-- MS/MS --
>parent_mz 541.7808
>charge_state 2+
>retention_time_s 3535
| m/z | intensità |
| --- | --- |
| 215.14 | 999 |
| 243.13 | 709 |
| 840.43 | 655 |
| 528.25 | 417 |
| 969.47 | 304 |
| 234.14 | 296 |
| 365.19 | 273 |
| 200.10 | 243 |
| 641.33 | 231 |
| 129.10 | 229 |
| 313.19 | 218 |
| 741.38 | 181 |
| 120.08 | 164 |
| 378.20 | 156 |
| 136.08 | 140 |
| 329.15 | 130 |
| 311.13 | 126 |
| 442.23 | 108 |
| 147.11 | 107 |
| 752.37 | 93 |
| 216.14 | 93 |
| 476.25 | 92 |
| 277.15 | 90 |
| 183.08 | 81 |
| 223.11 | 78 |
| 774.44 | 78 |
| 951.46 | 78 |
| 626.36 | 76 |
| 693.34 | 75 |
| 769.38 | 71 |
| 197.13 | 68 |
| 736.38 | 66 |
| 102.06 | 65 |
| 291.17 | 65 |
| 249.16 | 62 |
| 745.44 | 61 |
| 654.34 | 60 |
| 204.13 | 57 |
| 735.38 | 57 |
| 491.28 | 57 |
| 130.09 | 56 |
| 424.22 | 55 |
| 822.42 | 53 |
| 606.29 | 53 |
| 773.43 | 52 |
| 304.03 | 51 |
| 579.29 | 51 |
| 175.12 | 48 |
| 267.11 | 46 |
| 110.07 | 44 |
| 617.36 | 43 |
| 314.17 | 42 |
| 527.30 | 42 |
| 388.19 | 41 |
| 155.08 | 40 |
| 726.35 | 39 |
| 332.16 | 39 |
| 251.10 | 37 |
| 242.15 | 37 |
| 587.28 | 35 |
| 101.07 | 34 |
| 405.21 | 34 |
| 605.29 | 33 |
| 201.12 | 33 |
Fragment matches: 101.07 immonium Q, 102.06 immonium E, 129.10 y1-H2O, 130.09 y1-NH3, 136.08 immonium Y, 147.11 y1, 200.10 internal-AQ, 215.14 a2, 216.14 y2-H2O, 234.14 y2, 242.15 internal-QI, 243.13 b2, 249.16 internal-IY-CO, 277.15 internal-IY, 311.13 internal-EAQ-H2O, 313.19 internal-AQI, 314.17 b3, 329.15 internal-EAQ, 365.19 y3, 405.21 internal-QIY, 424.22 b4-H2O, 442.23 b4, 476.25 internal-AQIY, 528.25 y4, 641.33 y5, 752.37 y6-NH3, 822.42 y7-H2O, 840.43 y7, 951.46 y8-H2O, 969.47 y8
Possible sequences:
1. IEAQIYMSK, 0.99
Modifications: none | Chemical formula: C48H79N11O15S | Calculated monoisotopic mass: 1081.5478 Da | Intensity explained: 74% | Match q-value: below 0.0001 | From protein: Protein translocase subunit SecY (secY, A0AAI8MMW8) | Location: 399-407 | Taxon: Helicobacter cinaedi | Observed mass: 1081.547 Da | Order not shown by the fragments: none
Likely interfering peptide: RGDVVVFIPPHEQK, charge 3, m/z 540.97; its peaks: 527.30 b5, 626.36 b6, 735.38 y6, 773.43 b7

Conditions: The sample under study is from Helicobacter cinaedi CCUG 18818 = ATCC BAA-847. The sample: strain: ATCC BAA-847. The proteins underwent trypsin digestion. Data were collected on Q Exactive HF.